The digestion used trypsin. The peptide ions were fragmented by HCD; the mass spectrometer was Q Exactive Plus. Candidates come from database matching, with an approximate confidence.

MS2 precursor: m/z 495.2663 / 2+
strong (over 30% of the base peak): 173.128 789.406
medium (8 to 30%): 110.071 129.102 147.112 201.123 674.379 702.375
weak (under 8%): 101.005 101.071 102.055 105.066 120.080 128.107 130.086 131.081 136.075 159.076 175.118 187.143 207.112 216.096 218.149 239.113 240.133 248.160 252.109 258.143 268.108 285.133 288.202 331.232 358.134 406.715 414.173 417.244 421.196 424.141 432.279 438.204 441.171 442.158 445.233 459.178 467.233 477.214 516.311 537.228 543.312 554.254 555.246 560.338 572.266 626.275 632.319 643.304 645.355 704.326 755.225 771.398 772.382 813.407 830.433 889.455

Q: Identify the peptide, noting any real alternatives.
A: SIDNQTLAK, probability 99%

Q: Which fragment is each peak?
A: imm. Q = 101.071, y1-H2O = 129.102, y1-NH3 = 130.086, y1 = 147.112, a2 = 173.128, b2 = 201.123, y2 = 218.149, y3 = 331.232, DNQ internal = 358.134, y4 = 432.279, y5-NH3 = 543.312, y5 = 560.338, y6 = 674.379, y7-H2O = 771.398, b7 = 772.382, y7 = 789.406

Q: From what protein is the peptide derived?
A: Uncharacterized protein (VC_1077, Q9KT28), residues 129 to 137.

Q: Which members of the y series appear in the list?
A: y1, y2, y3, y4, y5, y6 and y7.

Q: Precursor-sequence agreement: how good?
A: Against the calculated m/z of 495.2667, the error is -0.9 ppm.